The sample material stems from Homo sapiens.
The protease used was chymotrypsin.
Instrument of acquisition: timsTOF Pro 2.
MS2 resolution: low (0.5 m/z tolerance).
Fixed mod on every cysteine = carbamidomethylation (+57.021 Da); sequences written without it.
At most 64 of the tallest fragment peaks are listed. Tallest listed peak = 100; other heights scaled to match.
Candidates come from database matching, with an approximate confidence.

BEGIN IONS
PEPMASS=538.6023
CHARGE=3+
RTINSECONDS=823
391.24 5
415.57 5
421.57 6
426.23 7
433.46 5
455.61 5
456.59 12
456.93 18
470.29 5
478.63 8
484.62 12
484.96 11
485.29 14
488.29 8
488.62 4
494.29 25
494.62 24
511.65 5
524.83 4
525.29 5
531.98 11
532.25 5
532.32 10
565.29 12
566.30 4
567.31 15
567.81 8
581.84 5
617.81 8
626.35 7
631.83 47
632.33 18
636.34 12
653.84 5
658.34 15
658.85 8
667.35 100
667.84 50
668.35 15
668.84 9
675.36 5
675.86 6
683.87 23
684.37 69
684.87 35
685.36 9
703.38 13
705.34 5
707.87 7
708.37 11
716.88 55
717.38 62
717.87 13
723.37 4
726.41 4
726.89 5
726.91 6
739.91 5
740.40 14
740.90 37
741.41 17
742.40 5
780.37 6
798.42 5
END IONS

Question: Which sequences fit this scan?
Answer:
  VHGGVDASGKPQEAVY (confidence 99%)

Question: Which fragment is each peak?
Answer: 565.29 = b(6), 636.34 = b(7), 723.37 = b(8), 780.37 = b(9), 567.31 = b(12)++, 631.83 = b(13)++, 667.35 = b(14)++, 716.88 = b(15)++, 566.30 = b(6) iso1

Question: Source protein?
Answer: Ras GTPase-activating protein-binding protein 2 (G3BP2, Q9UN86), residues 41 to 56.

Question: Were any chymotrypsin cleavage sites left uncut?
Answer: Zero missed sites.

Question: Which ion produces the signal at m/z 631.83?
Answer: The peak at m/z 631.83 belongs to b(13)++, i.e. the first 13 residues (VHGGVDASGKPQE), charge 2+.